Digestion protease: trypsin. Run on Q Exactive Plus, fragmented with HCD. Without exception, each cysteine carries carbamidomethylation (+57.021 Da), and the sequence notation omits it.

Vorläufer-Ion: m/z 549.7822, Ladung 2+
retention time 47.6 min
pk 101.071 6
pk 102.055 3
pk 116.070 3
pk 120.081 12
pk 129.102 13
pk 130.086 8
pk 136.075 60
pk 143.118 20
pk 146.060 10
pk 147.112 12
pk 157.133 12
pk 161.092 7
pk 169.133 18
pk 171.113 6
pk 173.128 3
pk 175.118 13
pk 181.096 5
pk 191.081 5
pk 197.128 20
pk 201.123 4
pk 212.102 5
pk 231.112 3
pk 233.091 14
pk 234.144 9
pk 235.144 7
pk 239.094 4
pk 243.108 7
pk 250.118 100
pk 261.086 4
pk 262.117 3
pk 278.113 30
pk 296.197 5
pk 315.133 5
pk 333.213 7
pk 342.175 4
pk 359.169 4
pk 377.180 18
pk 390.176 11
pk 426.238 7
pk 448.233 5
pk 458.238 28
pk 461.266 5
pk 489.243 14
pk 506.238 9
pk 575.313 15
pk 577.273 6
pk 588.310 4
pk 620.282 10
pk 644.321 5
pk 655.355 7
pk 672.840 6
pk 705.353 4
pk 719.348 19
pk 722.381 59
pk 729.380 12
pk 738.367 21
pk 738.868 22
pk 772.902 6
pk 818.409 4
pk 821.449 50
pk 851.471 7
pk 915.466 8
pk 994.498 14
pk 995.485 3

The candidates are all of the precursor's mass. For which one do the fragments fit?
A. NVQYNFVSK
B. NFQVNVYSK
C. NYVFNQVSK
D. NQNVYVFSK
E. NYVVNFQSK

Choose C, NYVFNQVSK. b and y ion matches: 4 for A, 5 for B, 9 for C, 3 for D and 6 for E.

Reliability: 99%
Peak annotations: {"101.071": "Q immonium", "120.081": "F immonium", "129.102": "y1-18", "130.086": "y1-17", "136.075": "Y immonium", "147.112": "y1", "234.144": "y2", "243.108": "internal NQ", "250.118": "a2", "261.086": "b2-17", "262.117": "internal FN", "278.113": "b2", "333.213": "y3", "342.175": "internal NQV", "359.169": "b3-18", "377.180": "b3", "390.176": "internal FNQ", "461.266": "y4", "489.243": "internal VFNQ", "506.238": "b4-18", "575.313": "y5", "620.282": "b5-18", "705.353": "y6-17", "722.381": "y6", "821.449": "y7"}